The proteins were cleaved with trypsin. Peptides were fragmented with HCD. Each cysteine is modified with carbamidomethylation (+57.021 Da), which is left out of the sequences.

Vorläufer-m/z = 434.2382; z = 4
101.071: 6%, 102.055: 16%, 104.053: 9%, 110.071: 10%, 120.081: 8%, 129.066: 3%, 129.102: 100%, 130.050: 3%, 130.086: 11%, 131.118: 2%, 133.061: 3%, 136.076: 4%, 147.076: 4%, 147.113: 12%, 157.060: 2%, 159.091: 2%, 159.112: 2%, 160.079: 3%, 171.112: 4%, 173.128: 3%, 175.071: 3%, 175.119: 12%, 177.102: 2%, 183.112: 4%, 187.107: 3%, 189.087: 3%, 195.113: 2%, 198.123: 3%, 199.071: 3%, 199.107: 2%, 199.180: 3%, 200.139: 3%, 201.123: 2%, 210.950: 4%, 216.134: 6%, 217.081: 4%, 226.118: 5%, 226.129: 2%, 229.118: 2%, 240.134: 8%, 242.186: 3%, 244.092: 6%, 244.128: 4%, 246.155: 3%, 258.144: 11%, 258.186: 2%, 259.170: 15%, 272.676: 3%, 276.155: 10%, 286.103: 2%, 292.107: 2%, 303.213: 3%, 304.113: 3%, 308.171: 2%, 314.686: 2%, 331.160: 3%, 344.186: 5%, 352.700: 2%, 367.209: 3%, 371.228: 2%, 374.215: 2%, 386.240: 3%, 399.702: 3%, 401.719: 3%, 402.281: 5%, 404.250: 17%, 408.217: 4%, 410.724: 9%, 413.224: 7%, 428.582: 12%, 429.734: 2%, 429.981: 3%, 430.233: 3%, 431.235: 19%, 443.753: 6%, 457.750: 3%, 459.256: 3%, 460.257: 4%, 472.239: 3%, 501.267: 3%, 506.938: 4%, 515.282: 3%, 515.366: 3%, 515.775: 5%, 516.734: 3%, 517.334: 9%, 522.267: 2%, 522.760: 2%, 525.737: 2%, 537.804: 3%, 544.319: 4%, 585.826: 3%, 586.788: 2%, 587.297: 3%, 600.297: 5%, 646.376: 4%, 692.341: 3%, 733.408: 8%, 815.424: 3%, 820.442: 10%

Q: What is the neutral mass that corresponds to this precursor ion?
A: 1732.924 Da, calculated as (m/z − 1.00728) × 4.

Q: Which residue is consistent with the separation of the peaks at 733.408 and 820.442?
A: The separation is 87.034, consistent with serine (S) at residue mass 87.032.

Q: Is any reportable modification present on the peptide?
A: None.

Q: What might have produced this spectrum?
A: SKDKLDQVSSEIKEK, probability 99%

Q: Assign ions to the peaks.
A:
y(1)	147.113
y(2)	276.155
y(3)	404.250
y(4)	517.334
y(4) 2+	259.170
y(5)	646.376
y(6)	733.408
y(6) 2+	367.209
y(7)	820.442
y(7) 2+	410.724
y(8) 2+	460.257
y(13) 3+	506.938
b(2)	216.134
b(3)	331.160
b(4)	459.256
b(6) 2+	344.186
b(7)	815.424
b(7) 2+	408.217
b(8) 2+	457.750
b(9) 2+	501.267
y(1)-H2O	129.102
y(1)-NH3	130.086
y(2)-H2O	258.144
y(3)-H2O	386.240
y(5)-H2O 2+	314.686
y(7)-H2O 2+	401.719
y(9)-H2O 2+	515.282
y(9)-NH3 2+	515.775
b(2)-H2O	198.123
b(2)-NH3	199.107
b(7)-NH3 2+	399.702
b(11)-H2O 2+	600.297
prec-H2O 4+	429.734
prec-NH3 4+	429.981
int SSE-H2O	286.103
int SSE	304.113
int EIK	371.228
int DKLD	472.239
imm(Q)	101.071
imm(E)	102.055
prec-NH3 4+ isotope	430.233

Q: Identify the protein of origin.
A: Very-long-chain 3-oxoacyl-CoA reductase (HSD17B12, Q53GQ0), residues 83 to 97.